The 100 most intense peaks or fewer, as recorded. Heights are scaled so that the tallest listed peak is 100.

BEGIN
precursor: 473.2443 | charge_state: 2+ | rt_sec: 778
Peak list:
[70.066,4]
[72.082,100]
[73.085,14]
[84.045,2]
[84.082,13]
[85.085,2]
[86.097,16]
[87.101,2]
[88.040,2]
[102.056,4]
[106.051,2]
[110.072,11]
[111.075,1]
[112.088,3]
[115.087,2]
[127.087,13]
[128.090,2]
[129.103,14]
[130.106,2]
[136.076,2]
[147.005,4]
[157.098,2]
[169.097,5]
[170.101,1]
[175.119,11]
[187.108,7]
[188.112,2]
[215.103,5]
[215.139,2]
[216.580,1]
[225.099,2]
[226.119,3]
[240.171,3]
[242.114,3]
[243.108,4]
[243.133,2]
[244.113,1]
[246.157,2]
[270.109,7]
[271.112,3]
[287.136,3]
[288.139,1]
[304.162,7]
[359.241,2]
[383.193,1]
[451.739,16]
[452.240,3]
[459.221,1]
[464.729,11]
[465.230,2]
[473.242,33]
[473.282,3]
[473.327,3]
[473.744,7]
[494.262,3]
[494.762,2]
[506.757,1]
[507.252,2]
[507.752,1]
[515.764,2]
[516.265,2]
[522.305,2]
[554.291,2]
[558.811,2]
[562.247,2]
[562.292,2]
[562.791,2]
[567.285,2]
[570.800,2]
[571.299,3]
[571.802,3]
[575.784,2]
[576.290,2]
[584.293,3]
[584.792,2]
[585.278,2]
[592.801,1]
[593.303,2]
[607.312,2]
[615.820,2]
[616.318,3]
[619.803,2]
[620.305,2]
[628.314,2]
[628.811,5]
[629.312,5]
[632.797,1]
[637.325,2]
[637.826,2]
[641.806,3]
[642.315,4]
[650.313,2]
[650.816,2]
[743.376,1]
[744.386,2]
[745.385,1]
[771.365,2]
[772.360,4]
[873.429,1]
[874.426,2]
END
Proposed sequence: (+43.01)-IAREEER (uncertain, 50%)
Measured neutral mass: 944.474 Da
Explained peaks: 175.119 y1; 304.162 y2; 562.247 y4; 157.098 b1; 771.365 b6; 287.136 y2-NH3; 772.360 y6-NH3; 129.103 a1; 464.729 parent-NH3++; 473.242 parent++; 84.045 Imm-E-H2O; 86.097 Imm-L/I; 102.056 Imm-E; 112.088 Imm-R-NH3; 87.101 Imm-L/I isotope; 130.106 a1 isotope; 465.230 parent-NH3++ isotope; 473.744 parent++ isotope

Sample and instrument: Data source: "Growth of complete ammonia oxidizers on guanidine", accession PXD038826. The sample was sourced from Candidatus Nitrospira inopinata. The digest was prepared with trypsin. Precursors were fragmented using HCD; instrument: Q Exactive HF.